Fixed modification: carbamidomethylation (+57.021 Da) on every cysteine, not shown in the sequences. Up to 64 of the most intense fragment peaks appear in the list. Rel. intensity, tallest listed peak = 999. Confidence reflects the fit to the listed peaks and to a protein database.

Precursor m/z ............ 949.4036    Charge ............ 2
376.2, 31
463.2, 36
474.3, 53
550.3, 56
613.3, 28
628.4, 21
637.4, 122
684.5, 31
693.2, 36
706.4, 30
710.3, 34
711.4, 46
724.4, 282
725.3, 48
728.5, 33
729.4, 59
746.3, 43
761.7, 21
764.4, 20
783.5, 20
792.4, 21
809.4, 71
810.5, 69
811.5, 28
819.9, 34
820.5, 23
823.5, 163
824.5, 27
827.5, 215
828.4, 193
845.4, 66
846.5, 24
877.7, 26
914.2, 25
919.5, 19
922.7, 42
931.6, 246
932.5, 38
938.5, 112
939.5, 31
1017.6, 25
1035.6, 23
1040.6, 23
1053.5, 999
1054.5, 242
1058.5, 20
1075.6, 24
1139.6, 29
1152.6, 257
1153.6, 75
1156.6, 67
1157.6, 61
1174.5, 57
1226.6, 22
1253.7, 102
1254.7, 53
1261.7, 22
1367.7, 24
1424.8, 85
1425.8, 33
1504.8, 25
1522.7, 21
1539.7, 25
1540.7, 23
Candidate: SGDVDGNTVN[Deamidated]DVSSSSGGSR, fairly high
Chemical formula: C71H116N24O37; Monoisotopic mass: 1896.7933 Da; Matched intensity: 75%; Bonds covered: 14 of 19; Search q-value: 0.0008; Taxon: Trypanosoma brucei; Precursor neutral mass: 1896.793 Da; Residues the ladder does not order: S1-D3, G17-R20
Peak assignments:
376.2, 31 = y4
463.2, 36 = y5
474.3, 53 = b5
550.3, 56 = y6
613.3, 28 = n/a
628.4, 21 = b7-NH3
637.4, 122 = y7
684.5, 31 = y14++
693.2, 36 = n/a
706.4, 30 = y8-H2O
710.3, 34 = n/a
711.4, 46 = n/a
724.4, 282 = y8
725.3, 48 = y8 13C
728.5, 33 = b8-H2O
729.4, 59 = b8-NH3
746.3, 43 = b8
761.7, 21 = n/a
764.4, 20 = n/a
783.5, 20 = n/a
792.4, 21 = n/a
809.4, 71 = n/a
810.5, 69 = n/a
811.5, 28 = n/a
819.9, 34 = y17++
820.5, 23 = n/a
823.5, 163 = y9
824.5, 27 = y9 13C
827.5, 215 = b9-H2O
828.4, 193 = n/a
845.4, 66 = b9
846.5, 24 = b9 13C
877.7, 26 = n/a
914.2, 25 = n/a
919.5, 19 = n/a
922.7, 42 = n/a
931.6, 246 = n/a
932.5, 38 = n/a
938.5, 112 = y10
939.5, 31 = y10 13C
1017.6, 25 = n/a
1035.6, 23 = y11-H2O
1040.6, 23 = n/a
1053.5, 999 = y11
1054.5, 242 = y11 13C
1058.5, 20 = b11-NH3
1075.6, 24 = b11
1139.6, 29 = n/a
1152.6, 257 = y12
1153.6, 75 = y12 13C
1156.6, 67 = b12-H2O
1157.6, 61 = n/a
1174.5, 57 = b12
1226.6, 22 = n/a
1253.7, 102 = y13
1254.7, 53 = y13 13C
1261.7, 22 = b13
1367.7, 24 = y14
1424.8, 85 = y15
1425.8, 33 = y15 13C
1504.8, 25 = n/a
1522.7, 21 = n/a
1539.7, 25 = y16
1540.7, 23 = y16 13C

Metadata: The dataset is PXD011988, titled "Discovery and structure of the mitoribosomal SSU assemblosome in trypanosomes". Source organism: Trypanosoma brucei brucei TREU927. The sample: strain: TREU927; material: affinity-purified mitoribosomal small subunit assembly intermediate. Digest: trypsin. The measurements were made on LTQ Orbitrap Elite. Fragment m/z values are accurate only to about 0.5.